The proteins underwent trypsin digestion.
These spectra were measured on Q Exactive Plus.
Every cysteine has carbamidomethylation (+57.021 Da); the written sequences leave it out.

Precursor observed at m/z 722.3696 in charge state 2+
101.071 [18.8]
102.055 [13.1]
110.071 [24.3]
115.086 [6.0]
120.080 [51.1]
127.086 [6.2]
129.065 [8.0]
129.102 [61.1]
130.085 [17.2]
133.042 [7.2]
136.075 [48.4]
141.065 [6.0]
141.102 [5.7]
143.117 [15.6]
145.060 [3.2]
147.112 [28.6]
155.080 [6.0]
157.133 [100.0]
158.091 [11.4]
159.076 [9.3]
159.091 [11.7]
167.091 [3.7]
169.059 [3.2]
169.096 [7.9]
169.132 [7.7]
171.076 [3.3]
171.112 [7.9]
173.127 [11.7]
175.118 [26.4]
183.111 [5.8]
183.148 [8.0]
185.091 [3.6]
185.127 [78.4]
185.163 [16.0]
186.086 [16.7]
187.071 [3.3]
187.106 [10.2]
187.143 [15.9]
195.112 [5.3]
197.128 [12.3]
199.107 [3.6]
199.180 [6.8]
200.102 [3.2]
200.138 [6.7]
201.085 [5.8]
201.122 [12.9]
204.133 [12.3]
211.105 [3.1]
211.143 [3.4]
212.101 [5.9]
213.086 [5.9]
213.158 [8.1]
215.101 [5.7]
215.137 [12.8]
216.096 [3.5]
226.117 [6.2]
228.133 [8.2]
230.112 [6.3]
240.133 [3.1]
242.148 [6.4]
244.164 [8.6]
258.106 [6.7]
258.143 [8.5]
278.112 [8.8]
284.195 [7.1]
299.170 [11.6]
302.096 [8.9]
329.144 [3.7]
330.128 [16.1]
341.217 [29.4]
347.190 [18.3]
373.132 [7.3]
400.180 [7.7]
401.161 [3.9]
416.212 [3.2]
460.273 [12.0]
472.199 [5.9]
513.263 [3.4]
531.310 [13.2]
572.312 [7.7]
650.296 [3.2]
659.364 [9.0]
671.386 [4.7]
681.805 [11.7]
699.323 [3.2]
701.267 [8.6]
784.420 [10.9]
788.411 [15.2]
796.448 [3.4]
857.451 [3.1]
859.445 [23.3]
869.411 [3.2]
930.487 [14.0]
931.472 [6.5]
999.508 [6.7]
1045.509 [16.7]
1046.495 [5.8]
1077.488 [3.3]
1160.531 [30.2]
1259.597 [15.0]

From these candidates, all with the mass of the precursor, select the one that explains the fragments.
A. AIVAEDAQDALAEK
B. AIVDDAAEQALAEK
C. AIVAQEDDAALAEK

Candidate B: AIVDDAAEQALAEK. The number of matched b and y ions is 8 for A, 13 for B and 8 for C.

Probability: 99%
Fragment ions: 101.071 is immonium Q, 102.055 is immonium E, 129.102 is y1-H2O, 130.085 is y1-NH3, 147.112 is y1, 157.133 is a2, 185.127 is b2, 258.106 is DAA internal, 258.143 is y2-H2O, 284.195 is b3, 302.096 is DDA internal, 329.144 is AEQ internal, 330.128 is VDD internal, 347.190 is y3, 373.132 is DDAA internal, 400.180 is AAEQ internal, 401.161 is VDDA internal, 460.273 is y4, 531.310 is y5, 659.364 is y6, 788.411 is y7, 859.445 is y8, 930.487 is y9, 1045.509 is y10, 1160.531 is y11, 1259.597 is y12